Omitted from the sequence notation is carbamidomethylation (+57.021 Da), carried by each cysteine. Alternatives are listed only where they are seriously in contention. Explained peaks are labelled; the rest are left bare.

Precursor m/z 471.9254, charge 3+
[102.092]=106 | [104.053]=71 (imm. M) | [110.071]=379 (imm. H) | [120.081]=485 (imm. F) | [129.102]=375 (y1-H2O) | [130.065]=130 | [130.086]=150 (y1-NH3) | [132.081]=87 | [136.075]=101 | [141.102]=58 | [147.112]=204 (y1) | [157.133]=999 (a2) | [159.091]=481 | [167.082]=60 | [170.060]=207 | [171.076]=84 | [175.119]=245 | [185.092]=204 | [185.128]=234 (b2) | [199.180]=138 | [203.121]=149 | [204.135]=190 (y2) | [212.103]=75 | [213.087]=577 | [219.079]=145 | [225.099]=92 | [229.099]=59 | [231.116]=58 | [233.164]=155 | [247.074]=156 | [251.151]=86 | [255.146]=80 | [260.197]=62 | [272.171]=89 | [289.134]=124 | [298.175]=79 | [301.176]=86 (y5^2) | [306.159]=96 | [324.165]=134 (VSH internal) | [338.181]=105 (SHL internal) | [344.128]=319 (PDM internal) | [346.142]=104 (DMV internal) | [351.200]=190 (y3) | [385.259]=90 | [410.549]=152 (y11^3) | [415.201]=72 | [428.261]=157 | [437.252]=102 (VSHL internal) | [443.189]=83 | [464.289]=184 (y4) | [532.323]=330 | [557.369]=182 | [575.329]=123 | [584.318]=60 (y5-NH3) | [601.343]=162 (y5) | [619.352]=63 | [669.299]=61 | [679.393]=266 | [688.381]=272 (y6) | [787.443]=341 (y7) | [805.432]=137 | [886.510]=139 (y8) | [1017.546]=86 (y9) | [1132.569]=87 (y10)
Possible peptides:
1. ALPDMVVSHLFGK (confidence 99%)
Precursor mass error: +4.1 ppm; Explained intensity: 50%; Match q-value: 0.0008; Organism: Homo sapiens; Cleavage: one end was not made by the enzyme

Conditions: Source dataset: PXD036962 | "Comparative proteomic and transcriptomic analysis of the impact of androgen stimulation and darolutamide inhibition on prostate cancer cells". The specimen is from Homo sapiens. The digesting enzyme was trypsin. The mass spectrometer used was Q Exactive Plus, with HCD as the fragmentation method.